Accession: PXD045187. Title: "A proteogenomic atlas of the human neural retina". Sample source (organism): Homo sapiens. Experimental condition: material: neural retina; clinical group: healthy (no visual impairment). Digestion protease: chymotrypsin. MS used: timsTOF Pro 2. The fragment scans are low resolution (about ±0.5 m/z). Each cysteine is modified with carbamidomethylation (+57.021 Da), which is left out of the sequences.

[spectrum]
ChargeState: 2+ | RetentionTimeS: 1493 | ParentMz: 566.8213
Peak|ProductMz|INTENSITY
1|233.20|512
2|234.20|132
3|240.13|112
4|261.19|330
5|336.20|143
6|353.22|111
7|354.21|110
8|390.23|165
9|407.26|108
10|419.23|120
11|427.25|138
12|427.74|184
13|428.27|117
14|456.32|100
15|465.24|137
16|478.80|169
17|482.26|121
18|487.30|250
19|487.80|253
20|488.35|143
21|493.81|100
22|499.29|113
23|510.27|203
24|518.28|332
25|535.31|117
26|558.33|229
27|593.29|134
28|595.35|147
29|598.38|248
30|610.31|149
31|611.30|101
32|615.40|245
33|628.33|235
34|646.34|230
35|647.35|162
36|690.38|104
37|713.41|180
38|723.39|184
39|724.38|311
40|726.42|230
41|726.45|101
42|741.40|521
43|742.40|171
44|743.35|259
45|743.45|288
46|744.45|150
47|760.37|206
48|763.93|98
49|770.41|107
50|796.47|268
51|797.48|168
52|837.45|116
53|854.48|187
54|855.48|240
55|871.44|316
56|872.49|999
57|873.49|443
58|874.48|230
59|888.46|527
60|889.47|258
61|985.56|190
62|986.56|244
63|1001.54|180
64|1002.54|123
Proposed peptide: FLEQQNKIL (90%) / FLEQQNKLL (10%)
These differ only by I and L, which have the same mass.
Elemental formula: C52H85N13O15 | Calculated monoisotopic mass: 1131.6288 Da | Precursor error: -0.7 ppm | Matched intensity: 51% | Termini: one end was not made by the enzyme | Residues whose order the peaks leave open: none
Interpreted peaks for the first candidate: 233.20 = a2; 261.19 = b2; 390.23 = b3; 487.30 = y4; 518.28 = b4; 598.38 = y5-17; 615.40 = y5; 628.33 = b5-18; 646.34 = b5; 726.42 = y6-17; 743.45 = y6; 744.45 = y6 isotope; 760.37 = b6; 854.48 = y7-18; 855.48 = y7-17; 871.44 = b7-17; 872.49 = y7; 873.49 = y7 isotope; 888.46 = b7; 889.47 = b7 isotope; 985.56 = y8; 1001.54 = b8; 1002.54 = b8 isotope